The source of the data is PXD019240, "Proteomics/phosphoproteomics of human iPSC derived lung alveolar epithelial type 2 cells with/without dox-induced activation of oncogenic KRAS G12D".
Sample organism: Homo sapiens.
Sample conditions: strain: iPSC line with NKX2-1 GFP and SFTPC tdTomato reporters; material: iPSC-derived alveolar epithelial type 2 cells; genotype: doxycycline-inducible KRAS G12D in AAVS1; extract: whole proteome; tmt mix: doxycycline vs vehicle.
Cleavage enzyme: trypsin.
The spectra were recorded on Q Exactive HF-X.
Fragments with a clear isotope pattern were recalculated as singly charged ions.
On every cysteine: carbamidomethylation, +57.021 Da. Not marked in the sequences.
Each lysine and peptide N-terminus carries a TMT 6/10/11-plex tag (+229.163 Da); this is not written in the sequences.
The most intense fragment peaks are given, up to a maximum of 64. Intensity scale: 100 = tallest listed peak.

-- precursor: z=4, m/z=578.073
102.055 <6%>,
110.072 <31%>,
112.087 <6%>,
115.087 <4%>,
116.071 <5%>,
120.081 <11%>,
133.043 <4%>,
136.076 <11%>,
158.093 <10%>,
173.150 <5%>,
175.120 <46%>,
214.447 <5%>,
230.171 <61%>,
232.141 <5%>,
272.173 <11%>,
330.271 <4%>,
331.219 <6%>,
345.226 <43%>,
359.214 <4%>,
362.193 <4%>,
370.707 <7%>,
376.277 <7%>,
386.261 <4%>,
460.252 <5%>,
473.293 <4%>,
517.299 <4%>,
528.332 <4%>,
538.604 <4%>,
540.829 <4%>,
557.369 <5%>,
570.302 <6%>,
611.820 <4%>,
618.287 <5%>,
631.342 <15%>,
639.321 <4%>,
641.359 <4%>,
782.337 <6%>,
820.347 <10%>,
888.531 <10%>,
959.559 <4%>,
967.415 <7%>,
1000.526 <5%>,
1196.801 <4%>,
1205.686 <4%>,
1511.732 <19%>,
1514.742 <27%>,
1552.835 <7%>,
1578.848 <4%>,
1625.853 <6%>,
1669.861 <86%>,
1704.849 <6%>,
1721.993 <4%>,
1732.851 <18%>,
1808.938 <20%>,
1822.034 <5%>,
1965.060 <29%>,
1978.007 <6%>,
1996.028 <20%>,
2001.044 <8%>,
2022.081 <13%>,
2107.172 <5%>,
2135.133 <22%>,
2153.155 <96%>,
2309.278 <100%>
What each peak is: 175.120 = y1 +R; 345.226 = y3 +GL; 460.252 = y4 +D; 1822.034 = y11; 359.214 = b1 +E; 959.559 = b4 +ENK; 1965.060 = b10; 2022.081 = b11 +G; 158.093 = y1-17; 331.219 = a1; 2309.278 = parent; 102.055 = imm(E); 112.087 = imm(R-17); 120.081 = imm(F); 230.171 = whole tag
Peptide: EENKQFKEEDGLR [99%]
Modified residues: only the fixed ones; Monoisotopic mass: 2308.2632 Da; Matched intensity: 38%; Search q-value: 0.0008